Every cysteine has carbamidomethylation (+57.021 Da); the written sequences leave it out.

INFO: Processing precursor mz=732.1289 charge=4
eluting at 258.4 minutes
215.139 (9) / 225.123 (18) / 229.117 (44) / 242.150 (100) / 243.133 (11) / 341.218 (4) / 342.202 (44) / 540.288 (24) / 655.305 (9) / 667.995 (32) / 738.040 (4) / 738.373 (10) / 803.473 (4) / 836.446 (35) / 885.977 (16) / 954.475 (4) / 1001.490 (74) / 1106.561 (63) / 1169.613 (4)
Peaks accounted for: 540.288: y4, 954.475: y7, 1001.490: y17++, 667.995: y17+++, 1106.561: y19++, 738.040: y19+++, 242.150: b2, 341.218: b3, 225.123: b2-NH3, 215.139: internal EL-CO, 229.117: internal VE, 243.133: internal EL, 342.202: internal VEL, 738.373: y19+++ isotope
Matches:
1. LQVELMPLPELAHSDVQAWIDHLDR (90%)
Modifications: none; Formula: C131H205N35O39S; Calculated monoisotopic mass: 2924.4855 Da; Error: +0.4 ppm; Share of listed intensity explained: 87%; Bond coverage: 6 of 24; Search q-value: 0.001; From protein: Pimeloyl-[acp] methyl ester esterase (bioH, Q88QX0); Protein positions: 32-56; Residues whose order the peaks leave open: L1-Q2, E4-M6, P7-L8, P9-A18, W19-D21, H22-R25

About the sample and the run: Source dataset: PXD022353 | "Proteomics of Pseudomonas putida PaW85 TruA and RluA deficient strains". Species of origin: Pseudomonas putida KT2440. Recorded for this sample: strain: PaW85 (KT2440 isogenic); material: whole cells; genotype: wild type; medium: M9 glucose + casamino acids; time: mid-log phase. The digesting enzyme was trypsin. Mass spectrometer used: LTQ Orbitrap XL.